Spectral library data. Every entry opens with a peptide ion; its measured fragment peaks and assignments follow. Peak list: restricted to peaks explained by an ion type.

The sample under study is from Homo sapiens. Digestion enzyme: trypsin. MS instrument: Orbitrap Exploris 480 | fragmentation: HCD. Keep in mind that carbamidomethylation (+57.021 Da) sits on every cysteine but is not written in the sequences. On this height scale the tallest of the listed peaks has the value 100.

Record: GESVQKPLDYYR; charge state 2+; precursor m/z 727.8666
(159.112, 3) [internal SV-CO]
(175.119, 6) [y(1)]
(187.071, 7) [b(2)]
(187.107, 4) [internal SV]
(228.134, 2) [internal VQ]
(256.093, 11) [b(3)-H2O]
(257.161, 12) [internal QK]
(274.103, 16) [b(3)]
(315.167, 6) [b(6)++]
(345.177, 3) [a(4)]
(355.160, 16) [b(4)-H2O]
(373.171, 10) [b(4)]
(477.749, 2) [b(9)++]
(483.216, 5) [b(5)-H2O]
(501.243, 27) [y(3)]
(532.778, 6) [y(8)-H2O++]
(541.785, 4) [y(8)++]
(591.324, 6) [y(9)++]
(616.264, 3) [y(4)]
(634.833, 22) [y(10)++]
(718.860, 8) [precursor-H2O++]
(719.348, 8) [precursor-NH3++]
(826.409, 100) [y(6)]
(954.500, 36) [b(9)]
(1065.520, 6) [y(8)-NH3]
(1082.564, 21) [y(8)]
(1268.659, 6) [y(10)]
Est. probability: 99%